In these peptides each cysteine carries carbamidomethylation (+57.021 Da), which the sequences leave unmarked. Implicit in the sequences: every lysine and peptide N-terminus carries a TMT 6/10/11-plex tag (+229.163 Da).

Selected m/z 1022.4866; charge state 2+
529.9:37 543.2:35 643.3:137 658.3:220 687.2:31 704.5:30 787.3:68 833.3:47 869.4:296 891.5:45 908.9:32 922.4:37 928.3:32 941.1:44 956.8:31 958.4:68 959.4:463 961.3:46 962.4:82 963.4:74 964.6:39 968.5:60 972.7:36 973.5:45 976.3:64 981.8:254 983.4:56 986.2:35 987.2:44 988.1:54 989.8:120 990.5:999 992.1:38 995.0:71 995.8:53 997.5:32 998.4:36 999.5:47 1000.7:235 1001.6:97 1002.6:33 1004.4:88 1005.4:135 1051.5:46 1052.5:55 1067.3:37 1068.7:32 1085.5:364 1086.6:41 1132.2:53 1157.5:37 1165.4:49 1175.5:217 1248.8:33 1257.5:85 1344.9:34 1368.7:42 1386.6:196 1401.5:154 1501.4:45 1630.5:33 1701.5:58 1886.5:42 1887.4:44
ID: LAEDEGDSEPEPVGQSR [0.99]
PTMs: only the fixed ones
Chemical formula: C81[13C]4H135N22[15N]O35
Calculated mass: 2042.9595 Da
Share of listed intensity explained: 38%
Backbone bonds with an ion: 6 of 16
Measured neutral mass: 2042.959 Da
Order taken from the database: L1-D4, G6-D7, P10-E11, P12-R17
Peaks accounted for:
529.9 37 unknown
543.2 35 unknown
643.3 137 y(6)
658.3 220 b(4)
687.2 31 unknown
704.5 30 unknown
787.3 68 b(5)
833.3 47 unknown
869.4 296 y(8)
891.5 45 unknown
908.9 32 unknown
922.4 37 unknown
928.3 32 unknown
941.1 44 unknown
956.8 31 unknown
958.4 68 unknown
959.4 463 b(7)
961.3 46 unknown
962.4 82 unknown
963.4 74 unknown
964.6 39 unknown
968.5 60 unknown
972.7 36 unknown
973.5 45 unknown
976.3 64 unknown
981.8 254 unknown
983.4 56 unknown
986.2 35 unknown
987.2 44 unknown
988.1 54 unknown
989.8 120 unknown
990.5 999 unknown
992.1 38 unknown
995.0 71 unknown
995.8 53 unknown
997.5 32 unknown
998.4 36 y(9)
999.5 47 unknown
1000.7 235 unknown
1001.6 97 unknown
1002.6 33 unknown
1004.4 88 unknown
1005.4 135 unknown
1051.5 46 unknown
1052.5 55 unknown
1067.3 37 unknown
1068.7 32 unknown
1085.5 364 y(10)
1086.6 41 y(10) 13C
1132.2 53 unknown
1157.5 37 b(9)-H2O
1165.4 49 unknown
1175.5 217 b(9)
1248.8 33 unknown
1257.5 85 y(12)
1344.9 34 unknown
1368.7 42 y(13)-H2O
1386.6 196 y(13)
1401.5 154 b(11)
1501.4 45 unknown
1630.5 33 unknown
1701.5 58 unknown
1886.5 42 unknown
1887.4 44 unknown

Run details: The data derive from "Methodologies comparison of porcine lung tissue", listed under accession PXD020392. The sample analysed here came from Sus scrofa domesticus. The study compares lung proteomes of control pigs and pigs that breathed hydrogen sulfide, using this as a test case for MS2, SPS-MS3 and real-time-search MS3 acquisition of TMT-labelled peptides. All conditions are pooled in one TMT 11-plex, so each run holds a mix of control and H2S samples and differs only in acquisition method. The sample: material: lung tissue; tmt mix: control and hydrogen sulfide inhalation lung samples; fraction: fraction 4. The digestion used trypsin. The mass spectrometer used was Orbitrap Fusion Lumos, with CID as the fragmentation method. The fragment scans are low resolution (about ±0.5 m/z).